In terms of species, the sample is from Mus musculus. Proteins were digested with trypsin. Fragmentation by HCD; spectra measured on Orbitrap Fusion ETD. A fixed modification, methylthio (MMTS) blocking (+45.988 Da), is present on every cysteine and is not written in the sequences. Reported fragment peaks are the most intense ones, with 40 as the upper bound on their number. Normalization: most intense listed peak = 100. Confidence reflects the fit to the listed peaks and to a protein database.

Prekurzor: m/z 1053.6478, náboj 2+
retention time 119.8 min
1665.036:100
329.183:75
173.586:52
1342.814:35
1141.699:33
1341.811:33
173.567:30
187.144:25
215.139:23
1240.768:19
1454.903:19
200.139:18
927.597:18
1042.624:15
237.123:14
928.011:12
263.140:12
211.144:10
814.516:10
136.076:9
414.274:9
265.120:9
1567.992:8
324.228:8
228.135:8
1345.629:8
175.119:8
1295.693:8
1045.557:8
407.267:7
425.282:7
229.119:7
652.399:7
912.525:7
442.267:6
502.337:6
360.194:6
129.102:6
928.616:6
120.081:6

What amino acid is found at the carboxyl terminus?
The residue is arginine (R).

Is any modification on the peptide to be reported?
No reportable modification.

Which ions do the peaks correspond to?
y15 (1665.036); b3 (329.183); y12 isotope (1342.814); y10 (1141.699); y12 (1341.811); a2 (187.144); b2 (215.139); y11 (1240.768); y13 (1454.903); int IN-CO (200.139); y8 (927.597); y9 (1042.624); int IP (211.144); y7 (814.516); a4 (414.274); y14 (1567.992); int IPL (324.228); int IN (228.135); y1 (175.119); int DL (229.119); b6 (652.399); b4 (442.267); y4 (502.337)

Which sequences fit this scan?
#1 TINIPLLTVVDLAQLTLLR - 99%